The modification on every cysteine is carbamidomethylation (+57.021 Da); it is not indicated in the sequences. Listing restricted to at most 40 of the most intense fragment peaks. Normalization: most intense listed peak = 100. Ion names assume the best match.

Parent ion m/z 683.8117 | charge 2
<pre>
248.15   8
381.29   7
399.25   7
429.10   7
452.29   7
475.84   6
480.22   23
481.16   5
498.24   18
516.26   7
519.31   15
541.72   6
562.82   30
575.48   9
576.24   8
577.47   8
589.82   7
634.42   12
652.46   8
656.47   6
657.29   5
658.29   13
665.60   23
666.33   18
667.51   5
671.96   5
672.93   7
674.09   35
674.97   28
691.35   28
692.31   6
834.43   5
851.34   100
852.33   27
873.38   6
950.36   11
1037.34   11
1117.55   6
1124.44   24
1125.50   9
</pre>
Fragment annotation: 248.15 [y2 +TK]; 519.31 [y5 +GDV]; 634.42 [y6 +N(+0.98)]; 691.35 [y7 +G]; 851.34 [y8 +C]; 950.36 [y9 +V]; 475.84 [y9²⁺]; 1037.34 [y10 +S]; 1124.44 [y11 +S]; 562.82 [y11²⁺]; 516.26 [b5]; 834.43 [y8-NH3]; 399.25 [b4-H2O]; 498.24 [b5-H2O]; 658.29 [b6-H2O]; 692.31 [y7 M+1]; 852.33 [y8 M+1]; 1125.50 [y11 M+1]
Top hit: EISSVCGN(+0.98)GDVTK [high]
Modifications: deamidation on N8
Elemental formula: C54H91N15O24S
Theoretical neutral mass: 1365.6082 Da
Precursor error: +0.5 ppm
Bond coverage: 8 of 12
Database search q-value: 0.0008
Observed mass: 1365.609 Da
Order not fixed by the main ion series: E1-I2, G9-V11, T12-K13

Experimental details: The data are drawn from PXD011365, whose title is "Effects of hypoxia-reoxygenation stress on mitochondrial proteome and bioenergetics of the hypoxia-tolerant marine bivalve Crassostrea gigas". Taxonomy: Magallana gigas. Sample conditions: material: gill mitochondria; extract: phosphoprotein-enriched mitochondrial proteins. The peptides come from proteins digested with trypsin. Fragmentation by CID. Fragment masses are of low resolution, good to about 0.5 m/z.